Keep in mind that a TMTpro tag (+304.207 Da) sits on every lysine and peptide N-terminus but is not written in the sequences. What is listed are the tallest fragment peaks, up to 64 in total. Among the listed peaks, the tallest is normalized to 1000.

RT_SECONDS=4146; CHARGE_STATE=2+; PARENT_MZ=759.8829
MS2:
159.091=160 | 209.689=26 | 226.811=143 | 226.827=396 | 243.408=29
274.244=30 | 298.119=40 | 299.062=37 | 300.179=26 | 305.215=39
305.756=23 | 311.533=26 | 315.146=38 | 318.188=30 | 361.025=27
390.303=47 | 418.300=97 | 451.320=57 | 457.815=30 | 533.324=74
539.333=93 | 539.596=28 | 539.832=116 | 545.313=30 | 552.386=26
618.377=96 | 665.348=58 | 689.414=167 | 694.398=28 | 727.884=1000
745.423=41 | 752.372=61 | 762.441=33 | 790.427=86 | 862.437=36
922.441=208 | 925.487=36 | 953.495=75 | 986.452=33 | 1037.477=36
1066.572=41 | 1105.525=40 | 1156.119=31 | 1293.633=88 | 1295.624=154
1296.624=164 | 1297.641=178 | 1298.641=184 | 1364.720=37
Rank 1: LDGAEYLMM(ox)R (0.45); LDGAEYLM(ox)MR (0.40)
Labelled peaks, assuming the first: 305.215 [cleaved tag], 390.303 [a1], 418.300 [b1], 533.324 [b2], 665.348 [y5-CH4SO], 727.884 [prec-CH4SO++], 790.427 [b5], 922.441 [y8-CH4SO], 953.495 [b6], 986.452 [y8], 1037.477 [y9-CH4SO], 1066.572 [b7]

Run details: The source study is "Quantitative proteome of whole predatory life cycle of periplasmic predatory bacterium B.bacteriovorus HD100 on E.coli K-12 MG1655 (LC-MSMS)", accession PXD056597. Organism of origin: Bdellovibrio bacteriovorus HD100. Experimental condition: strain: HD100 and K-12 MG1655; material: cell pellet; genotype: wild type; medium: Ca/HEPES buffer. Protease: trypsin. MS used: Orbitrap Fusion Lumos.